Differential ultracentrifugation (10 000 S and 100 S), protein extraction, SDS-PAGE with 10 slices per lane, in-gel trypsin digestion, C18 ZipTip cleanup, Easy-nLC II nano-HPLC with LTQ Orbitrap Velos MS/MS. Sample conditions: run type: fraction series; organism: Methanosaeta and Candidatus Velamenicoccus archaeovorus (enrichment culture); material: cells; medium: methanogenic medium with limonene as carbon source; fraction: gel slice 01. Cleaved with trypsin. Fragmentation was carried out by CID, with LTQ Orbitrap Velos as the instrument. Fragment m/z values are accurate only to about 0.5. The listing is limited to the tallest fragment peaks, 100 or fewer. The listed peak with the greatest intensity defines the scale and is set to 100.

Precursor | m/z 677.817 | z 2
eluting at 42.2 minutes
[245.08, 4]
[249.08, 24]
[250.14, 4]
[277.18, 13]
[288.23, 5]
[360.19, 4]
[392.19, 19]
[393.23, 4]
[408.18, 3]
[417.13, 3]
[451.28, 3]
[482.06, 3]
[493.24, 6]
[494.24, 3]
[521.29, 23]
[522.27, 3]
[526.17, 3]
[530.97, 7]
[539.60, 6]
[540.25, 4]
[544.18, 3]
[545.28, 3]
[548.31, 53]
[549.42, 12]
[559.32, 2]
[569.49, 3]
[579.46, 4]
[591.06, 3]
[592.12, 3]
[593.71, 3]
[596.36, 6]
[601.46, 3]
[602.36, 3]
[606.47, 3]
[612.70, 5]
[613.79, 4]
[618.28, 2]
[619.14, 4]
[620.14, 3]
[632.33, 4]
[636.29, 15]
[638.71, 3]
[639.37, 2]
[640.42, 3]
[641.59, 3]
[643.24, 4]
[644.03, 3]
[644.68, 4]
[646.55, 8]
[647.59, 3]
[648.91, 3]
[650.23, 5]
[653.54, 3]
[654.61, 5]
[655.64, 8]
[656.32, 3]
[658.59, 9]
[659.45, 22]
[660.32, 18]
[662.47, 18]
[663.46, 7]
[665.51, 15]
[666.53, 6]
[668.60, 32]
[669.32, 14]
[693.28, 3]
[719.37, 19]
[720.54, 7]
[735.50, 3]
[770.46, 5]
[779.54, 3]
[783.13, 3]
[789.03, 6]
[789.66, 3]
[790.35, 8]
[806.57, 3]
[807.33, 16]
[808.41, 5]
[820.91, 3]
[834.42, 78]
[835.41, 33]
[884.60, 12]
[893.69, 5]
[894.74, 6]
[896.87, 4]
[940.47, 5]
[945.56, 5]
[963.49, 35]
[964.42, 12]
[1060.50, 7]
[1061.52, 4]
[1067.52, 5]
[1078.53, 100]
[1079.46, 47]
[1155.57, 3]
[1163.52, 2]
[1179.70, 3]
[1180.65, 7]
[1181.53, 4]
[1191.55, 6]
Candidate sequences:
1) YLDEN[Deamidated]GNPYLR | near certain, 99%
Modified residues: deamidation on N5 | Elemental formula: C60H87N15O21 | Calculated mass: 1353.6201 Da | Bond coverage: 10 of 10 | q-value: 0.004 | Neutral mass: 1353.619 Da
Annotation: 249.08 a(2); 277.18 b(2); 288.23 y(2); 392.19 b(3); 393.23 b(3) M+1; 451.28 y(3); 493.24 a(4); 521.29 b(4); 522.27 b(4) M+1; 548.31 y(4); 549.42 y(4) M+1; 618.28 b(5)-H2O; 636.29 b(5); 662.47 y(5); 663.46 y(5) M+1; 668.60 p-H2O^2+; 693.28 b(6); 719.37 y(6); 720.54 y(6) M+1; 790.35 b(7)-NH3; 807.33 b(7); 808.41 b(7) M+1; 834.42 y(7); 835.41 y(7) M+1; 945.56 y(8)-H2O; 963.49 y(8); 964.42 y(8) M+1; 1060.50 y(9)-H2O; 1067.52 b(9); 1078.53 y(9); 1079.46 y(9) M+1; 1163.52 b(10)-NH3; 1180.65 b(10); 1181.53 b(10) M+1; 1191.55 y(10)